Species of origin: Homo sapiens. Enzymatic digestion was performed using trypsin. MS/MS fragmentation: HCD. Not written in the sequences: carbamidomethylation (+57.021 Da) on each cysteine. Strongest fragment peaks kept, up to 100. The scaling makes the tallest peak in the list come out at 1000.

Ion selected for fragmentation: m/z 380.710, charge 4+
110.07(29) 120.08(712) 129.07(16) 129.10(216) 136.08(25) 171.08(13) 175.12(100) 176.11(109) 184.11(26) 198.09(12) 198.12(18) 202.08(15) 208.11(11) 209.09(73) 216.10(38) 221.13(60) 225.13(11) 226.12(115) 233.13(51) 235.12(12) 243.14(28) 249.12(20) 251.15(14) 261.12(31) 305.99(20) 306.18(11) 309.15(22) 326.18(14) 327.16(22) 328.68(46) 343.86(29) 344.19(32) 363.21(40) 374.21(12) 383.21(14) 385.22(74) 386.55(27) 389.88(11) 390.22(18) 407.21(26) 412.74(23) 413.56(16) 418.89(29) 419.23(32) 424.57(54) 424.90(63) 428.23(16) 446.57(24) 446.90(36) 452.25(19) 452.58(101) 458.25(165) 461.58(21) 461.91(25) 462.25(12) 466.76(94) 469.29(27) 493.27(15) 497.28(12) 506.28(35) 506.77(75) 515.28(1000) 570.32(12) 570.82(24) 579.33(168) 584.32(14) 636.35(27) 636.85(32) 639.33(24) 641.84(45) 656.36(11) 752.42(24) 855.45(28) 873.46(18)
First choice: FTNKPYLTSHRR
How sure: confident
Mods: none
Formula: C68H106N22O18
Matched intensity: 70%
Protein: DNA-binding protein REPIN1 (REPIN1, Q9BWE0)
Residues: 273-284
Measured neutral mass: 1518.811 Da
Marked peaks: 110.07 (H immonium); 120.08 (F immonium); 136.08 (Y immonium); 175.12 (y1); 198.09 (TN-H2O internal); 216.10 (TN internal); 221.13 (a2); 233.13 (PY-CO internal); 243.14 (NK internal); 249.12 (b2); 261.12 (PY internal); 326.18 (TNK-H2O internal); 328.68 (y5²⁺); 343.86 (y8³⁺); 344.19 (TNK internal); 374.21 (PYL internal); 385.22 (y6²⁺); 386.55 (y9³⁺); 424.57 (y10³⁺); 424.90 (y10³⁺ M+1); 458.25 (y11³⁺); 466.76 (y7²⁺); 506.28 (y8-H2O²⁺); 506.77 (y8-NH3²⁺); 515.28 (y8²⁺); 570.32 (y9-H2O²⁺); 570.82 (y9-NH3²⁺); 579.33 (y9²⁺); 636.35 (y10²⁺); 636.85 (y10²⁺ M+1); 639.33 (y5-NH3); 656.36 (y5); 752.42 (y6-NH3)